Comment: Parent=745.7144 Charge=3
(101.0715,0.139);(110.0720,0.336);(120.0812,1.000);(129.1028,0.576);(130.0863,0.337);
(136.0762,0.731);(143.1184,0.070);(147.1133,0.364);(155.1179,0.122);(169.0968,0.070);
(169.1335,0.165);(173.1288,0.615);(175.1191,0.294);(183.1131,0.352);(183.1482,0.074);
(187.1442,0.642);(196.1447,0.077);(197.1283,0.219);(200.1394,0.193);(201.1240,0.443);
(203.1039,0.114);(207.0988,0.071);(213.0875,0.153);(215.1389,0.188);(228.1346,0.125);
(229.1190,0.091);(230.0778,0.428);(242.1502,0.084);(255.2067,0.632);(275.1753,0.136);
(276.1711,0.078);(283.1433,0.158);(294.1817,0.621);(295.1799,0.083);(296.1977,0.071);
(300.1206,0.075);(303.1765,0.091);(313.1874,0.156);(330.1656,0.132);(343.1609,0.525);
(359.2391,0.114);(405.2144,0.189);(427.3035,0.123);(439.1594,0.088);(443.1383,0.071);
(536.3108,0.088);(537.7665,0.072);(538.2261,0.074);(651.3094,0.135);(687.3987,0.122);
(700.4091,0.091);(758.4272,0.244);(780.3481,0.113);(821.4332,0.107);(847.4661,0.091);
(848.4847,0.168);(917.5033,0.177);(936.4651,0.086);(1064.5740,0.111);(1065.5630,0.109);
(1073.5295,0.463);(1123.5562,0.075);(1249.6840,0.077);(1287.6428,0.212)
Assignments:
147.1133: y1
294.1817: y2
536.3108: y4
821.4332: y7
936.4651: y8
1073.5295: y9
1287.6428: y11
201.1240: b2
129.1028: y1-H2O
130.0863: y1-NH3
276.1711: y2-H2O
405.2144: y3-H2O
183.1131: b2-H2O
296.1977: b3-H2O
173.1288: a2
187.1442: int(TL-CO)
197.1283: int(TL-H2O)
200.1394: int(NL-CO)
215.1389: int(TL)
228.1346: int(NL)
229.1190: int(LD)
230.0778: int(DN)
330.1656: int(TLD)
343.1609: int(LDN)
439.1594: int(HDGE)
110.0720: imm(H)
120.0812: imm(F)
136.0762: imm(Y)
Call: VTLDNLYETIHDGEVLEFK
Estimated confidence: 90%
Alternatives: nothing close
Formula: C101H155N23O34 | Monoisotopic mass: 2234.1107 Da | Cleavages seen: 8 of 18 | Protein: Translation initiation factor IF-2 (infB, A0AAE6IRQ9) | Residues: 663-681 | Precursor neutral mass: 2234.121 Da
Probably co-isolated: QLALFTQTLDALR (2+), giving y1 175.1191, b2 242.1502, b3 313.1874, y3 359.2391, y8 917.5033, y9 1064.5740

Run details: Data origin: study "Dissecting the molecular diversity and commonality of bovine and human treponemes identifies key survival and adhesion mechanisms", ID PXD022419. Recorded for this sample: material: cell pellet. Digested with trypsin. The experiment used Q Exactive as its mass spectrometer.